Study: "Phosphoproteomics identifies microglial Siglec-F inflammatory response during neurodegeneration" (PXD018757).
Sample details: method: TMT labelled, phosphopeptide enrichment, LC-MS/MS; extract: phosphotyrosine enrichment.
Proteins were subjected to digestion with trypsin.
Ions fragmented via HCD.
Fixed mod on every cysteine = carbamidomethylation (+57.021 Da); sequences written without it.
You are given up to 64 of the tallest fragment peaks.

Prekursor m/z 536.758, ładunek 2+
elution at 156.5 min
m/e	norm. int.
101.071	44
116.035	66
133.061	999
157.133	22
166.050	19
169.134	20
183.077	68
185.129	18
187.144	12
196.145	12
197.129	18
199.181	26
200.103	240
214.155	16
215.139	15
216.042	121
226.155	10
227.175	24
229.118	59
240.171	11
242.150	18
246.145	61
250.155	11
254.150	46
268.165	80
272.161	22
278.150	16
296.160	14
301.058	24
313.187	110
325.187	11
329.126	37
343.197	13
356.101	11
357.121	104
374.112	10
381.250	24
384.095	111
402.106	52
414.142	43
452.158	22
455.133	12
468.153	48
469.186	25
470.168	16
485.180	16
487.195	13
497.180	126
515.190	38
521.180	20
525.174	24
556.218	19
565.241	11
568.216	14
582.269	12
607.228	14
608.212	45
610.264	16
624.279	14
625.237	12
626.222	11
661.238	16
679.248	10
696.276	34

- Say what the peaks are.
  133.061 = y1, 200.103 = b2, 216.042 = imm(Y(ph)), 384.095 = int Y[Phospho]GT-H2O, 313.187 = b3, 357.121 = int LY[Phospho], 183.077 = b2-NH3, 116.035 = y1-NH3, 246.145 = y2, 229.118 = y2-NH3, 402.106 = int Y[Phospho]GT, 254.150 = int GTL-H2O, 101.071 = imm(Q), 414.142 = int LY[Phospho]G, 515.190 = int LY[Phospho]GT, 329.126 = int LY[Phospho]-CO, 696.276 = b6-H2O, 199.181 = int LL-CO, 227.175 = int LL, 301.058 = int Y[Phospho]G, 272.161 = int GTL, 556.218 = b4, 197.129 = int TL-H2O, 242.150 = int QL, 214.155 = int QL-CO, 485.180 = int QLY[Phospho], 215.139 = int TL, 296.160 = b3-NH3, 187.144 = int TL-CO

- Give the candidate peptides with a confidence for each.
  AQLY[Phospho]GTLLN [0.98]

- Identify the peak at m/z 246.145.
  The ion y2 accounts for m/z 246.145: the last 2 residues (LN), charge 1+.

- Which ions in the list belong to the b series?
  b2, b3 and b4.